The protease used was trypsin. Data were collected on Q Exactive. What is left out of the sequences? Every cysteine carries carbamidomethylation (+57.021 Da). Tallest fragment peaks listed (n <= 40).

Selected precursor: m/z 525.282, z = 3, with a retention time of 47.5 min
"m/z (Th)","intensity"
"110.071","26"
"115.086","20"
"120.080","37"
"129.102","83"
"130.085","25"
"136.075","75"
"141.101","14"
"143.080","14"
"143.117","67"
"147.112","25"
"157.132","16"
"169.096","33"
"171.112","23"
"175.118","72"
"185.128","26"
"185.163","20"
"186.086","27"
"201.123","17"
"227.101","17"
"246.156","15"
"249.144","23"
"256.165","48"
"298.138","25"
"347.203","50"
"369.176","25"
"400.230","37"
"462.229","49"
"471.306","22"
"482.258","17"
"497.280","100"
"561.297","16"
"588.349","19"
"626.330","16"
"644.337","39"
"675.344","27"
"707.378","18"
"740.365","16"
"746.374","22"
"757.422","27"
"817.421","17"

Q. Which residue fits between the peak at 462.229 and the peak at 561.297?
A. The observed gap, 99.068, agrees with the residue mass of valine (V), 99.068.

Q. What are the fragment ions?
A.
y1	175.118
y2	246.156
y3	347.203
y4	462.229
y5	561.297
y6	675.344
y7	746.374
y8	817.421
b6	644.337
b7	757.422
b6-H2O	626.330
internal AAL	256.165
internal PEA	298.138
internal PEAA	369.176
internal PEAAL	482.258
imm F	120.080

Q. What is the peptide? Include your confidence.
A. {"KFPEAALAANVDTAR": 0.99}

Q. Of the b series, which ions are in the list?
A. b6 and b7.

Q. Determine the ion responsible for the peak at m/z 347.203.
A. The peak at m/z 347.203 is assigned to y3, which represents the last 3 residues (TAR), charge 1+.

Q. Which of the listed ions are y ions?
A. y1, y2, y3, y4, y5, y6, y7 and y8.